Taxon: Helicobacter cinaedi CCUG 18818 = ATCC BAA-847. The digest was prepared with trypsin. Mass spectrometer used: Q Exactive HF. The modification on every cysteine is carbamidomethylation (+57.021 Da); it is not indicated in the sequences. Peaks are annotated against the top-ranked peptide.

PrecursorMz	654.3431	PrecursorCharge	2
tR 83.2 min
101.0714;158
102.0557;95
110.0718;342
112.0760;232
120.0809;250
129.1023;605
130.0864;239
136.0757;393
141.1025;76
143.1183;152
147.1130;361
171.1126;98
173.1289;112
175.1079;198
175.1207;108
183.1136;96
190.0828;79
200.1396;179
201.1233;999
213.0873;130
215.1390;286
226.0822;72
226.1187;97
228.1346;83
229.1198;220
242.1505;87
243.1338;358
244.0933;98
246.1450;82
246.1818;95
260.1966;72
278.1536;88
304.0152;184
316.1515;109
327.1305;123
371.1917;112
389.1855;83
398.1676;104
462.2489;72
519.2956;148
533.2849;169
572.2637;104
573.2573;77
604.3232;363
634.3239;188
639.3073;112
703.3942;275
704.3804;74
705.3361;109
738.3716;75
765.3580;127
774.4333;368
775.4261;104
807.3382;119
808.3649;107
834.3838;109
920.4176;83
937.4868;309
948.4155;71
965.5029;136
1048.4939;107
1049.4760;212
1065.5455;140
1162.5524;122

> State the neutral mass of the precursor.
The calculation (m/z − 1.00728) × 2 returns 1306.672 Da.

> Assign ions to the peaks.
{"y1 +R": 175.1207, "y4 +MVG": 462.2489, "y5 +A": 533.2849, "y6 +A": 604.3232, "y7 +V": 703.3942, "y8 +A": 774.4333, "y9 +Y": 937.4868, "y10 +Q": 1065.5455, "b2 +IE": 243.1338, "b3 +Q": 371.1917, "a2": 215.1390, "AVA internal": 242.1505, "imm Q": 101.0714, "imm E": 102.0557, "imm Y": 136.0757}

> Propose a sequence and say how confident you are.
- IEQYAVAAMVGR (99%)

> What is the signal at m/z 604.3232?
m/z 604.3232 is assigned as y6, that is, the last 6 residues (AAMVGR), charge 1+.

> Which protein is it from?
L-lactate permease (lldP, A0AAI8QG37), residues 186 to 197.

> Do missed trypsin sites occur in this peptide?
Zero.